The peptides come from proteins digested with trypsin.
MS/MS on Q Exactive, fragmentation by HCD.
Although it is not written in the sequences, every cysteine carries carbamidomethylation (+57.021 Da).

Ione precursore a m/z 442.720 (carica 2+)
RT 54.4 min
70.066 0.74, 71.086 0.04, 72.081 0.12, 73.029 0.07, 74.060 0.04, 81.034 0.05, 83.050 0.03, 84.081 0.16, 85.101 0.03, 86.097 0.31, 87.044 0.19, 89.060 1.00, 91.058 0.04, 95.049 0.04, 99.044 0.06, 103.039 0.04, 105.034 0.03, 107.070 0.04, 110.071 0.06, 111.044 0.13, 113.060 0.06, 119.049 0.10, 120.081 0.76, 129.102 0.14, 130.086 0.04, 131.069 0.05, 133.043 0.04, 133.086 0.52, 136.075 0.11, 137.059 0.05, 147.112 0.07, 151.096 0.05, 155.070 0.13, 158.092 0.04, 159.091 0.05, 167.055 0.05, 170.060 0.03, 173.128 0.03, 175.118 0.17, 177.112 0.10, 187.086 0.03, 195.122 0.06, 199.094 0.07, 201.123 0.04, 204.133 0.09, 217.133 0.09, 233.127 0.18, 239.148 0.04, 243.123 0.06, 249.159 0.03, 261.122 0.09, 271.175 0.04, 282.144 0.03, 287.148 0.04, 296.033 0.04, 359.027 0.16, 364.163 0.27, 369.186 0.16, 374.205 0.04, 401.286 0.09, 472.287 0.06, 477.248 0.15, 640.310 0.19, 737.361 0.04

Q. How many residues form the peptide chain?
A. It has 7 residues.

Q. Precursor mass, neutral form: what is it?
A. 883.425 Da. Working: subtract the proton mass 1.00728 from the m/z, then multiply by 2.

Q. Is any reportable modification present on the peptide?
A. None.

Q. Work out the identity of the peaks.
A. 70.066 [Imm-P]; 84.081 [Imm-K-NH3]; 86.097 [Imm-L/I]; 120.081 [Imm-F]; 129.102 [y1-H2O]; 130.086 [y1-NH3]; 133.043 [Imm-C(cam)]; 136.075 [Imm-Y]; 147.112 [y1]; 204.133 [y2]; 217.133 [a2]; 364.163 [y3]; 369.186 [y6²⁺]; 374.205 [internal PYL]; 477.248 [y4]; 640.310 [y5]; 737.361 [y6]

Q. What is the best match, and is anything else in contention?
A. FPYLCGK (0.99)

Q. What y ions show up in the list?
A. y1, y2, y3, y4, y5 and y6.

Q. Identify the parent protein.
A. Sodium- and chloride-dependent GABA transporter 1 (SLC6A1, P30531), residues 70 to 76.

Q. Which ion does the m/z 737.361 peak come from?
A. m/z 737.361 is due to y6, that is, the last 6 residues (PYLCGK), charge 1+.